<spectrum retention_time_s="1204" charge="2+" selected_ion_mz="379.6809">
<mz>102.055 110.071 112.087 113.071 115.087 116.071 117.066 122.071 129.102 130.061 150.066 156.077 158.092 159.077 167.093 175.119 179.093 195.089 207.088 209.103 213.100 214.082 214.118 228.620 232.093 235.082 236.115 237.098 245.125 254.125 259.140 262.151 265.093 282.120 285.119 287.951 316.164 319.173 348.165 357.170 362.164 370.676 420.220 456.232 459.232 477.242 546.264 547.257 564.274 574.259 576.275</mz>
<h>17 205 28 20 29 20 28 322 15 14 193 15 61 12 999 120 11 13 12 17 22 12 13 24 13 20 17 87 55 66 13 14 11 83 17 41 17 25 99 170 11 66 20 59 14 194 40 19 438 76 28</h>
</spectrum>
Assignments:
m/z 175.119: y1
m/z 262.151: y2
m/z 420.220: y4
m/z 477.242: y5
m/z 564.274: y6
m/z 195.089: b1
m/z 282.120: b2
m/z 158.092: y1-NH3
m/z 245.125: y2-NH3
m/z 316.164: y3-NH3
m/z 459.232: y5-H2O
m/z 546.264: y6-H2O
m/z 167.093: a1
m/z 254.125: a2
m/z 370.676: precursor-H2O 2+
m/z 159.077: int SA
m/z 214.082: int SGS-H2O
m/z 232.093: int SGS
m/z 110.071: Imm-H
m/z 112.087: Imm-R-NH3
Call: [+57.0215]-HSGSASR
Estimated confidence: 0.50
Other candidates: H[+57.0215]SGSASR (prob. 0.40)
The peaks do not settle the modification site.
Observed mass: 757.347 Da

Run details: In terms of species, the sample is from Homo sapiens. The study evaluates tape stripping of the stratum corneum as a non-invasive way to profile the skin proteome in actinic keratosis. Tape strips from lesional and normal skin of five patients were analysed by label-free LC-MS/MS, each in two technical replicate injections. Sample conditions: material: skin stratum corneum (tape strip); clinical group: actinic keratosis lesion. Digestion enzyme: trypsin. Instrument: Q Exactive, HCD.